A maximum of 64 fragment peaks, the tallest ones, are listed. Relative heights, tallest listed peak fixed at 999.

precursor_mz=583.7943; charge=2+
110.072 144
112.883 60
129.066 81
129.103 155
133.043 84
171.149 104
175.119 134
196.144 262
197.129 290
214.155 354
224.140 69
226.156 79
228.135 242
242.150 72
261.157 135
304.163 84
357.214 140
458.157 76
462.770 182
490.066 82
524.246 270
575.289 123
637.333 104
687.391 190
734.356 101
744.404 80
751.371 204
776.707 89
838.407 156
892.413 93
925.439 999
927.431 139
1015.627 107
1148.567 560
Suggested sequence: QISSNIYE(cam)R [60%]
Precursor neutral mass: 1165.574 Da
Annotation:
175.119 → y1
524.246 → y3
637.333 → y4
751.371 → y5
838.407 → y6
925.439 → y7
242.150 → b2
224.140 → b2-H2O
214.155 → a2
228.135 → internal-NI

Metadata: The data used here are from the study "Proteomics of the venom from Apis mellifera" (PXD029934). The sample was prepared from Apis mellifera. Recorded for this sample: material: crude venom. Digestion: trypsin. Mass spectrometer used: Q Exactive HF-X.